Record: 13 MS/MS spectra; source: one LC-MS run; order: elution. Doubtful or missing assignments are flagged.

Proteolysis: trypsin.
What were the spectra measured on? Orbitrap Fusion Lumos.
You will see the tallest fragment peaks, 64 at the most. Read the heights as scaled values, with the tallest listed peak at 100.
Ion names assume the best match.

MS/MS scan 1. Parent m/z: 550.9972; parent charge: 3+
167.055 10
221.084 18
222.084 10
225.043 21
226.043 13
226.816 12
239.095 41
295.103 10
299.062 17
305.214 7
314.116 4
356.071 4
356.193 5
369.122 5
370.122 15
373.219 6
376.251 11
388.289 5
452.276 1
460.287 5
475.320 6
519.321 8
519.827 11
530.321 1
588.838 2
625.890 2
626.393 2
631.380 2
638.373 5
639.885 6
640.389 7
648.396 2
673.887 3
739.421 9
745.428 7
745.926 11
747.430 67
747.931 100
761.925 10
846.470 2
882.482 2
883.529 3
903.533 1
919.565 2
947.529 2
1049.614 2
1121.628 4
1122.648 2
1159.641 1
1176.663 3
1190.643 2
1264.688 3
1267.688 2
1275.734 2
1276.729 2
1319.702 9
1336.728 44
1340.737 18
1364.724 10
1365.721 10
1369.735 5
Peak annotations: 305.214: cleaved tag, 356.193: y(3)-17, 373.219: y(3), 376.251: b(1), 460.287: y(5)^2, 475.320: b(2), 588.838: y(7)^2, 631.380: b(6)-17^2, 638.373: y(8)^2, 639.885: b(6)^2, 640.389: b(6)^2 iso1, 846.470: b(5), 919.565: y(5), 1159.641: y(7)-17, 1176.663: y(7), 1275.734: y(8), 1276.729: y(8) iso1
Proposed sequence: (tmtpro)-AVQQ(deam)NK(tmtpro)PTR (confidence 50%); else (tmtpro)-AVQ(deam)QNK(tmtpro)PTR (confidence 10%); else something else (confidence 40%)

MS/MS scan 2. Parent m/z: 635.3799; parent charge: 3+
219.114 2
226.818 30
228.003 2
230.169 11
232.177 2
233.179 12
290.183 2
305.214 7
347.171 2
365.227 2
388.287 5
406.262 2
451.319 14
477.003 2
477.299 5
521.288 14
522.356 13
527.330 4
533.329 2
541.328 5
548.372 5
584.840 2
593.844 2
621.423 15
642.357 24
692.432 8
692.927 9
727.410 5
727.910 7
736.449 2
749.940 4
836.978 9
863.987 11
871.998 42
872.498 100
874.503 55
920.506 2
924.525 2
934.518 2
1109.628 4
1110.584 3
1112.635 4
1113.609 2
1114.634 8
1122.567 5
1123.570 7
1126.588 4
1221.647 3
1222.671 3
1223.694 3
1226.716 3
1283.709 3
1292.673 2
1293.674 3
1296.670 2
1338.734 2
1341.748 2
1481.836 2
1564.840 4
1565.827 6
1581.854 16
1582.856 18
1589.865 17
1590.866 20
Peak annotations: 305.214: cleaved tag, 406.262: b(1), 451.319: y(1), 477.299: b(3)^2, 521.288: b(2), 522.356: y(2), 541.328: b(4)^2, 584.840: b(5)^2, 621.423: y(3), 642.357: b(6)^2, 692.432: y(7)^2, 692.927: y(7)^2 iso1, 727.410: b(8)^2, 727.910: b(8)^2 iso1, 736.449: y(4), 749.940: y(8)^2, 934.518: y(6)-17, 1283.709: b(6), 1481.836: y(8)-17
Proposed sequence: (tmtpro)-TDK(tmtpro)QSDVAK(tmtpro) (confidence 99%)
Precursor mass error: -0.9 ppm

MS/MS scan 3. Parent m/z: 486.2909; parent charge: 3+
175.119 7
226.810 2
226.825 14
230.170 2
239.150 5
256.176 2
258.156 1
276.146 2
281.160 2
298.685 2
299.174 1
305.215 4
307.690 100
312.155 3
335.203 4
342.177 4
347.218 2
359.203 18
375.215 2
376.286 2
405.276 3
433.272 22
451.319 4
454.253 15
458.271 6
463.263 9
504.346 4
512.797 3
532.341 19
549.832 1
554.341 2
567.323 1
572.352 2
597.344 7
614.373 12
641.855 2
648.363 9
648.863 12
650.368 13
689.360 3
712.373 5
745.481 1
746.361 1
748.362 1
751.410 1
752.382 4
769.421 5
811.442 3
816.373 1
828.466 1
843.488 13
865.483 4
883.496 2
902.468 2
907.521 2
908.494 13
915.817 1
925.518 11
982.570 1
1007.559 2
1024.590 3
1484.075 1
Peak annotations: 175.119: y(1), 256.176: int VR, 258.156: y(4)^2, 298.685: y(5)-18^2, 299.174: y(5)-17^2, 305.215: cleaved tag, 307.690: y(5)^2, 312.155: int PVD, 342.177: y(3)-17, 359.203: y(3), 405.276: a(1), 433.272: b(1), 463.263: y(8)^2, 504.346: a(2), 512.797: y(9)^2, 532.341: b(2), 549.832: b(7)^2, 567.323: int PVDVR, 597.344: y(5)-17, 614.373: y(5), 712.373: y(6)-17, 811.442: y(7)-17, 828.466: y(7), 843.488: b(5), 908.494: y(8)-17, 925.518: y(8), 1007.559: y(9)-17, 1024.590: y(9)
Proposed sequence: (tmtpro)-QVPVDVRPSR (confidence 99%)
Precursor mass error: +1.8 ppm

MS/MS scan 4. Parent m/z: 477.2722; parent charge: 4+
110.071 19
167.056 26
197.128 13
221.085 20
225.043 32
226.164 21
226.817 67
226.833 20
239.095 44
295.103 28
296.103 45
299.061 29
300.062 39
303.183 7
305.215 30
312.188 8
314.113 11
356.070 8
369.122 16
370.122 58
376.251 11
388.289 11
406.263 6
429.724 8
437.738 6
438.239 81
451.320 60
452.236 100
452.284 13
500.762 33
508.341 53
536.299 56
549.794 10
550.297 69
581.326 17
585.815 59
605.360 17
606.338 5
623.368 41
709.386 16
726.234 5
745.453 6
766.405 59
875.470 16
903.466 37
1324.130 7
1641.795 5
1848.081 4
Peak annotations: 110.071: imm(H), 197.128: int PV, 226.164: y(1)^2, 305.215: cleaved tag, 312.188: y(3)^2, 451.320: y(1), 452.236: b(5)^2, 452.284: b(1), 500.762: b(6)^2, 508.341: y(2), 550.297: b(7)^2, 581.326: b(2), 585.815: b(8)^2, 605.360: y(3)-18, 606.338: y(3)-17, 623.368: y(3), 709.386: b(3), 766.405: b(4), 875.470: a(5), 903.466: b(5)
Proposed sequence: (tmtpro)-FEQGHPVALN(deam)GK(tmtpro) (confidence 90%)
Precursor mass error: -0.4 ppm

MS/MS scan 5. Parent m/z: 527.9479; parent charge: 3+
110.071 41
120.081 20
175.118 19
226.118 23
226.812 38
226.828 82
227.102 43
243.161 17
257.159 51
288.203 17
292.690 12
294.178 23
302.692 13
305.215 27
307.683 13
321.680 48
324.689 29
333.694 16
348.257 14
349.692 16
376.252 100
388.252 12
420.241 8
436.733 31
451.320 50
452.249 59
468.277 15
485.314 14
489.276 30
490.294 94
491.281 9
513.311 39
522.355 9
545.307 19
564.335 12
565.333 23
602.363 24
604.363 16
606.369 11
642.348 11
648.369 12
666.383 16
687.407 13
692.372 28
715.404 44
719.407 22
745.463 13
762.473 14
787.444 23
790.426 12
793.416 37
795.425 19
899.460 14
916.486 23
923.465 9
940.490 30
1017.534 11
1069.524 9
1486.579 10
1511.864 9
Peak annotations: 110.071: imm(H), 120.081: imm(F), 175.118: y(1), 257.159: b(2)^2, 288.203: y(2), 305.215: cleaved tag, 321.680: b(3)^2, 348.257: a(1), 376.252: b(1), 436.733: b(5)-18^2, 485.314: a(2), 513.311: b(2), 545.307: y(4), 642.348: b(3), 692.372: y(5), 793.416: y(6), 923.465: y(7)-17, 940.490: y(7), 1069.524: y(8)
Proposed sequence: (tmtpro)-AHEFTFQQ(deam)LR (confidence 55%); else (tmtpro)-AHEFTFQ(deam)QLR (confidence 40%)

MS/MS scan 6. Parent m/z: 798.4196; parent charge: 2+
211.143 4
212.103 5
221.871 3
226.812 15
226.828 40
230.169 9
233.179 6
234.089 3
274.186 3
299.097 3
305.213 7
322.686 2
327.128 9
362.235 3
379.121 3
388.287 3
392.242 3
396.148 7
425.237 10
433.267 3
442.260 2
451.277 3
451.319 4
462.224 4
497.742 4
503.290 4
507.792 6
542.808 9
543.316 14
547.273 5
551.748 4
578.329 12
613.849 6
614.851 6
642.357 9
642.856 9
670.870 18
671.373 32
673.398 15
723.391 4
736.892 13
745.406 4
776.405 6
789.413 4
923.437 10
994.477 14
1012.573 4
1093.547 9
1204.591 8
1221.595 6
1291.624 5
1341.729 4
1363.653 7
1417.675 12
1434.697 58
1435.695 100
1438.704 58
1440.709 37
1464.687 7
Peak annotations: 274.186: y(2), 305.213: cleaved tag, 392.242: b(1), 503.290: y(4), 673.398: y(6), 789.413: precursor-18^2, 923.437: b(6), 994.477: b(7), 1093.547: b(8), 1204.591: y(11), 1221.595: b(9)
Proposed sequence: (tmtpro)-SAD(-h2o)FSEAVQTVR (confidence 20%); else (tmtpro)-SADFS(-h2o)EAVQTVR (confidence 10%); else (tmtpro)-SADFSE(-h2o)AVQTVR (confidence 5%); else something else (confidence 65%)

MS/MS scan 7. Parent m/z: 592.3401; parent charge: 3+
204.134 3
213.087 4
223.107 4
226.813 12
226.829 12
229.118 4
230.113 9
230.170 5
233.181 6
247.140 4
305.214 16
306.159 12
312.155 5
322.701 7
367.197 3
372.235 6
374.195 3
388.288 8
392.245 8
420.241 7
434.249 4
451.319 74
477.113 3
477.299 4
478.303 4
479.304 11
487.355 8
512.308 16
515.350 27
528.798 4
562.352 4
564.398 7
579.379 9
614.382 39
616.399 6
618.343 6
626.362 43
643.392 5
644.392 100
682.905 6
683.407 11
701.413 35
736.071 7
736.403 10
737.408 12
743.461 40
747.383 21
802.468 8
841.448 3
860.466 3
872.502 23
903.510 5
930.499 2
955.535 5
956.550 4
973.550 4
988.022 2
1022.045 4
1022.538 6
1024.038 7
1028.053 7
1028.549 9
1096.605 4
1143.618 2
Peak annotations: 229.118: int EV, 305.214: cleaved tag, 451.319: y(1), 487.355: a(2), 515.350: b(2), 614.382: y(2), 616.399: a(3), 644.392: b(3), 683.407: y(3)-18, 701.413: y(3), 743.461: b(4), 802.468: y(4), 872.502: b(5), 903.510: y(5), 955.535: b(6)-18, 973.550: b(6), 1143.618: b(8)-18
Proposed sequence: (tmtpro)-PIEVETTSYK(tmtpro) (confidence 99%)
Precursor mass error: -1.4 ppm

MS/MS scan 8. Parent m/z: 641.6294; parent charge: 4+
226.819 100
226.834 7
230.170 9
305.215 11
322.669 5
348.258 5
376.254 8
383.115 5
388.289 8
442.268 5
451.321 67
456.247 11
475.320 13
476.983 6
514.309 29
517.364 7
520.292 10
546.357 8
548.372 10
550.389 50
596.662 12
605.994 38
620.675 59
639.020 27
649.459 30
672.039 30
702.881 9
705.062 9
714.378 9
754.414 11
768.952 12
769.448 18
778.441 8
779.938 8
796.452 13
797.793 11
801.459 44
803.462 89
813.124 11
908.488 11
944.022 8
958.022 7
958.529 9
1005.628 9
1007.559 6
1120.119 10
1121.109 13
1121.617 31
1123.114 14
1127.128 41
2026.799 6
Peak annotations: 305.215: cleaved tag, 348.258: a(1), 376.254: b(1), 451.321: y(1), 475.320: b(2), 514.309: y(7)^2, 546.357: b(3), 550.389: y(2), 649.459: y(3), 768.952: b(10)^2, 769.448: b(10)^2 iso1, 803.462: b(6), 908.488: b(13)^2, 958.022: b(14)^2, 958.529: b(14)^2 iso1, 1007.559: b(15)^2
Proposed sequence: (tmtpro)-AVAEGASK(tmtpro)VDGAEVVVK(tmtpro), carrying a sodium ion in place of a proton (+21.982 Da) at an undetermined site (confidence 90%)

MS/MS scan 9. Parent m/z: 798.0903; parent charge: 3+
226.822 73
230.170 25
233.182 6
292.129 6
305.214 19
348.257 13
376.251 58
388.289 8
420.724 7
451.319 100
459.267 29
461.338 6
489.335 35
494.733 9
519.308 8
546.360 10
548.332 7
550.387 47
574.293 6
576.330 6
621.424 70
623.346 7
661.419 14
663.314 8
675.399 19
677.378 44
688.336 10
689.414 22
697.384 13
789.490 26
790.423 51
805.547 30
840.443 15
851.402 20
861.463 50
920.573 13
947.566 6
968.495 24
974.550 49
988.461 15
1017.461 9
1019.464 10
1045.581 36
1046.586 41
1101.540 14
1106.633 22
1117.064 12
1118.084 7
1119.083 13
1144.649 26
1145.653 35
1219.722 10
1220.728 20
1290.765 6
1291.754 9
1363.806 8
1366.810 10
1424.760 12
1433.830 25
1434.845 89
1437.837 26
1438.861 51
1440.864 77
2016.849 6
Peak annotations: 305.214: cleaved tag, 459.267: y(5), 494.733: y(9)^2, 548.332: b(3), 574.293: y(6), 677.378: b(4), 688.336: y(7), 840.443: b(5), 851.402: y(8), 968.495: b(6), 988.461: y(9), 1101.540: y(10), 1424.760: y(13)
Proposed sequence: (tmtpro)-TAAEYQPLIIHYNN(deam)GGAVR (confidence 90%)
Precursor mass error: -0.7 ppm

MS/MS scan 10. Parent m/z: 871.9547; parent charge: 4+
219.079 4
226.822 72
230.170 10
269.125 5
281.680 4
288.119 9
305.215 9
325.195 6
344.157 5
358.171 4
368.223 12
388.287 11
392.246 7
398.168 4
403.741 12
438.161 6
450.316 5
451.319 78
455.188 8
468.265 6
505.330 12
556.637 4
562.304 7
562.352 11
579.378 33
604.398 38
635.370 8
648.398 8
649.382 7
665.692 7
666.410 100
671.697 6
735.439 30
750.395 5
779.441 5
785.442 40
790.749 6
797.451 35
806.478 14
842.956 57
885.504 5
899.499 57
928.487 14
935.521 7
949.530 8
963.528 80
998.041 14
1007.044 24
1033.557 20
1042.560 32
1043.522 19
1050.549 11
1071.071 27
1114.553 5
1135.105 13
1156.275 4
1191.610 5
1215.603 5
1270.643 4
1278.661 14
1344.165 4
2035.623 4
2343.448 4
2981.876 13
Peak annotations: 219.079: int MS, 281.680: y(2)-17^2, 288.119: int TAD, 305.215: cleaved tag, 325.195: y(3)-17^2, 344.157: int QSAG, 358.171: int AGQT, 392.246: b(1), 451.319: y(1), 505.330: b(2), 562.352: y(2)-17, 579.378: y(2), 604.398: b(3), 635.370: int DSK(tmtpro), 648.398: y(3)-18, 649.382: y(3)-17, 666.410: y(3), 735.439: b(4), 750.395: int DSK(tmtpro)D, 779.441: y(4)-18, 785.442: b(9)^2, 797.451: y(4), 806.478: b(5), 842.956: b(10)^2, 899.499: b(11)^2, 928.487: y(5), 935.521: b(6), 963.528: b(12)^2, 998.041: b(13)-18^2, 1007.044: b(13)^2, 1033.557: b(14)-18^2, 1042.560: b(14)^2, 1043.522: y(6), 1050.549: b(7), 1071.071: b(15)^2, 1114.553: y(7), 1135.105: b(16)^2, 1215.603: y(8), 1278.661: b(19)^2
Proposed sequence: (tmtpro)-SIVMAEDSK(tmtpro)DLQSAGQTADMMSQK(tmtpro) selected as M+1 (confidence 99%)

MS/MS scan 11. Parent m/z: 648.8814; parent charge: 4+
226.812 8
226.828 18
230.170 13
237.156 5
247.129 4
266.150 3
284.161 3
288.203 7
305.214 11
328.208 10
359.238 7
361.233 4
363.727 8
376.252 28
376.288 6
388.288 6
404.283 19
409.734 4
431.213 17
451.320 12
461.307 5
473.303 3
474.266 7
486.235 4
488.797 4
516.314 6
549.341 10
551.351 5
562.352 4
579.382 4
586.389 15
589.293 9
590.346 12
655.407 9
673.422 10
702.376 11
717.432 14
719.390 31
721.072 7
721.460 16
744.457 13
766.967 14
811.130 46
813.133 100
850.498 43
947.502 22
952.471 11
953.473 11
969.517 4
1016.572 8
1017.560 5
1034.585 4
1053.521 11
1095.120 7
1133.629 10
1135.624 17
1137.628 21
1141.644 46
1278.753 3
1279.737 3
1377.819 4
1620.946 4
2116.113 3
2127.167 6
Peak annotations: 305.214: cleaved tag, 376.288: a(1), 404.283: b(1), 451.320: y(1), 461.307: b(2), 549.341: y(9)^3, 562.352: a(3), 579.382: y(2), 590.346: b(3), 717.432: y(7)^2, 719.390: b(4), 766.967: y(8)^2, 947.502: b(6), 1095.120: y(14)^2, 1141.644: b(8)-18
Proposed sequence: (tmtpro)-VGEEVEIVGIK(tmtpro)ETQK(tmtpro) with a sodium ion in place of a proton (+21.982 Da) (unlocalised) (confidence 90%)

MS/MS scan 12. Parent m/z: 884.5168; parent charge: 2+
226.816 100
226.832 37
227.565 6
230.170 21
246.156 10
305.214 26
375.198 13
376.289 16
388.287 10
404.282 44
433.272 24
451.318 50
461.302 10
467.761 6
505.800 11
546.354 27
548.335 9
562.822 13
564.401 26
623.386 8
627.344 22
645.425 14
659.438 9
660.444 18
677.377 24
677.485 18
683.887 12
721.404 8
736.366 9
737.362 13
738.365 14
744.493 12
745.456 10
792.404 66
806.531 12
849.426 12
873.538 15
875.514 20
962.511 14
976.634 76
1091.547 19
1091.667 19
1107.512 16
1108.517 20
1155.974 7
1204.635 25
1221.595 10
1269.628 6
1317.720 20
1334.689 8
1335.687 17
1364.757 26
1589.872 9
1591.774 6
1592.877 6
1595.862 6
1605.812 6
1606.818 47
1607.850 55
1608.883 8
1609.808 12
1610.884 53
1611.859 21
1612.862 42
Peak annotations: 305.214: cleaved tag, 376.289: a(1), 404.282: b(1), 451.318: y(1), 461.302: b(2), 548.335: b(3), 564.401: y(2), 677.377: b(4), 677.485: y(3), 792.404: b(5), 806.531: y(4), 849.426: b(6), 875.514: precursor-18^2, 962.511: b(7), 976.634: y(6), 1091.547: b(8), 1091.667: y(7), 1204.635: b(9), 1317.720: b(10), 1364.757: y(10)
Proposed sequence: (tmtpro)-VGSEN(deam)GLELLK(tmtpro) (confidence 99%)
Precursor mass error: -4.8 ppm

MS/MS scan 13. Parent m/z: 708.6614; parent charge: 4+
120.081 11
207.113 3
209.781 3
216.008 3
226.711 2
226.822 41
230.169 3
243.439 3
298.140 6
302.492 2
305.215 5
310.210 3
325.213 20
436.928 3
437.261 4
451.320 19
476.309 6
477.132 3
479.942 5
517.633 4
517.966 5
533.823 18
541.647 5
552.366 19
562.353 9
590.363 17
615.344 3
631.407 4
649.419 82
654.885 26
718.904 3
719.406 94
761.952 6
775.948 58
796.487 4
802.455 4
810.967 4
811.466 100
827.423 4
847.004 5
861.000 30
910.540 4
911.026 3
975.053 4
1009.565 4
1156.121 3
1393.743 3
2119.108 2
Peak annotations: 120.081: imm(F), 305.215: cleaved tag, 325.213: y(3)^2, 451.320: y(1), 476.309: b(3)^2, 533.823: b(4)^2, 552.366: y(2), 590.363: b(5)^2, 631.407: y(3)-18, 649.419: y(3), 654.885: b(6)^2, 719.406: b(7)^2, 775.948: b(8)^2, 796.487: y(4), 802.455: b(9)-18^2, 811.466: b(9)^2, 861.000: b(10)^2, 910.540: b(11)^2, 975.053: b(12)^2, 1009.565: b(13)-18^2
Proposed sequence: (tmtpro)-VK(tmtpro)DDLQ(deam)ELAVVESFPTK(tmtpro) (confidence 99%)
Precursor mass error: +0.5 ppm